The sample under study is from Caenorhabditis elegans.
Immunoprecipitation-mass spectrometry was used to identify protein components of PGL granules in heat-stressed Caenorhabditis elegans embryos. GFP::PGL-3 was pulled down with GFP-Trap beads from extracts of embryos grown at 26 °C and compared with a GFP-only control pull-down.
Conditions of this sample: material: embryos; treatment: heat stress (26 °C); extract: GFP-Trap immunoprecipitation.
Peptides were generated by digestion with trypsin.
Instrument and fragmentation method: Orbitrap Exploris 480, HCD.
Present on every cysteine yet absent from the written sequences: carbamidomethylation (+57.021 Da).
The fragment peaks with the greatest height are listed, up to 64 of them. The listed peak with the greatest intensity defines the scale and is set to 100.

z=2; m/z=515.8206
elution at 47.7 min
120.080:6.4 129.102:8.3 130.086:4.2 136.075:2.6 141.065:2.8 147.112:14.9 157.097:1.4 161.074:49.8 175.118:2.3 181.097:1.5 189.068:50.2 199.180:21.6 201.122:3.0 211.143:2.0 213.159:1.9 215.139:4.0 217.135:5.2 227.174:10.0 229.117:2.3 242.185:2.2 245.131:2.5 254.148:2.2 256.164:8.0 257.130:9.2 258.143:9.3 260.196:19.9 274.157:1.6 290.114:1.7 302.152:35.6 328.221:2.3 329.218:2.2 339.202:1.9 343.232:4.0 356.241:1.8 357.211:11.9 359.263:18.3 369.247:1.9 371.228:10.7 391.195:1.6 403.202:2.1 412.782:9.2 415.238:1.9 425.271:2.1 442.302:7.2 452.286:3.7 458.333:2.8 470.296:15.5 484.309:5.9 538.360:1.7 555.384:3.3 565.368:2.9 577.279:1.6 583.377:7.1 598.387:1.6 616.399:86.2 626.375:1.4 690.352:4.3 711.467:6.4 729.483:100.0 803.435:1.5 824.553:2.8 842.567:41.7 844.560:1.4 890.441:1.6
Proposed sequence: GMILTGVVLK, near certain
Mods: none | Chemical formula: C47H87N11O12S | Explained intensity: 83% | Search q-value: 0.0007 | From protein: Small ribosomal subunit protein uS17 (rps-11, Q20206) | Protein positions: 67-76 | Organism: Caenorhabditis elegans | Observed mass: 1029.627 Da | Residues whose order the peaks leave open: G1-M2, T5-G6
Fragment ions:
y1	147.11
y2	260.20
y3	359.26
y4	458.33
y6	616.40
y7	729.48
y8	842.57
b2	189.07
b3	302.15
b4	415.24
y1-H2O	129.10
y1-NH3	130.09
y2-H2O	242.19
y6-H2O	598.39
y7-H2O	711.47
y7-H2O^2+	356.24
y8-H2O	824.55
y8-H2O^2+	412.78
a2	161.07
a3	274.16
int GV	157.10
int IL-CO	199.18
int VL	213.16
int LT	215.14
int MI-CO	217.14
int IL	227.17
int MI	245.13
int GVV	256.16
int TGV	258.14
int ILT	328.22
int TGVV	357.21
int GVVL	369.25
int LTGV	371.23